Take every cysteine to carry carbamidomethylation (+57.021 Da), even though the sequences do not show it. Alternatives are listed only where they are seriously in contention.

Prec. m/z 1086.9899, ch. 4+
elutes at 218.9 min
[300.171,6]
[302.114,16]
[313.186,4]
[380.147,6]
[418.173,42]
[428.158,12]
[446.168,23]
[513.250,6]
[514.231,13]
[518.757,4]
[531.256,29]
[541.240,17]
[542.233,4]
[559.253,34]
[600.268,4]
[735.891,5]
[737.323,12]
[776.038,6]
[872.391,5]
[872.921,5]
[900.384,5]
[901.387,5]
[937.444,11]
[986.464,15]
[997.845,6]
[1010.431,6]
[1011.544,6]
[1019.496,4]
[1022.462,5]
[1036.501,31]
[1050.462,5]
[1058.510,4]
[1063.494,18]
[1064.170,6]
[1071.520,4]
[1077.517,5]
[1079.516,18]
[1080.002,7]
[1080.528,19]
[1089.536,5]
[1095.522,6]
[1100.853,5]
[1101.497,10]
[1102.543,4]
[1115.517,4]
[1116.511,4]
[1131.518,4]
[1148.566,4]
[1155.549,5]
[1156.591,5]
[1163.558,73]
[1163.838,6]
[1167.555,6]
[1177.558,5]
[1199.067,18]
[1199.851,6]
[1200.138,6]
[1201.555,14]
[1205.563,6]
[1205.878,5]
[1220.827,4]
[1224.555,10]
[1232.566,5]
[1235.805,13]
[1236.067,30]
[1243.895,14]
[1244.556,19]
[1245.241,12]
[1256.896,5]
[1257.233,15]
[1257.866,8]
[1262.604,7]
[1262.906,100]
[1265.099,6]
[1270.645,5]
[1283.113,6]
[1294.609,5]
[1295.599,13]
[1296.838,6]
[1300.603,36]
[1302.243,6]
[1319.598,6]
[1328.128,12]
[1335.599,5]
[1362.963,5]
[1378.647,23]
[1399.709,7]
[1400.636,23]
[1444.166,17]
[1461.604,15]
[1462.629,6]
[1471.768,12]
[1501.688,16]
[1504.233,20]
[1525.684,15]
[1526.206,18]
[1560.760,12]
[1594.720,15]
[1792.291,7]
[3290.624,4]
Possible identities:
- GSDWLGDQDAIHYMTEQ[Deamidated]APASVVELENYGMPFSRTEDGK 0.85
Mods: deamidation on Q17
Formula: C188H278N48O67S2
Mass error: +1.0 ppm
Explained intensity: 53%
Backbone bonds with an ion: 18 of 38
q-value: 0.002
Protein match: Succinate dehydrogenase [ubiquinone] flavoprotein subunit, mitochondrial (Sdha, Q8K2B3)
Species: Mus musculus
Precursor neutral mass: 4343.930 Da
What each peak is: internal WL at 300.171, internal DW at 302.114, a4 at 418.173, b4-H2O at 428.158, b4 at 446.168, y9++ at 518.757, a5 at 531.256, b5-H2O at 541.240, b5 at 559.253, y21+++ at 776.038, y15++ at 872.391, b16-H2O++ at 901.387, y17++ at 986.464, b18++ at 1010.431, y9-NH3 at 1019.496, y9 at 1036.501, y19++ at 1079.516, y29+++ at 1100.853, y21++ at 1163.558, y10 at 1167.555, y22++ at 1199.067, y32+++ at 1205.563, y11 at 1224.555, y33+++ at 1243.895, y34+++ at 1262.906, y35+++ at 1300.603, y24-NH3++ at 1319.598, y24++ at 1328.128, y25++ at 1378.647, y26++ at 1444.166, y13 at 1501.688, y27++ at 1525.684

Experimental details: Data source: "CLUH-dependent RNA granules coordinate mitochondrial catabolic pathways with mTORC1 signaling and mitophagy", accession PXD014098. The sample material stems from Mus musculus. Conditions of this sample: material: primary hepatocytes; genotype: liver-specific Cluh knockout. The protein sample was treated with trypsin for digestion. Instrument and fragmentation method: Q Exactive, HCD.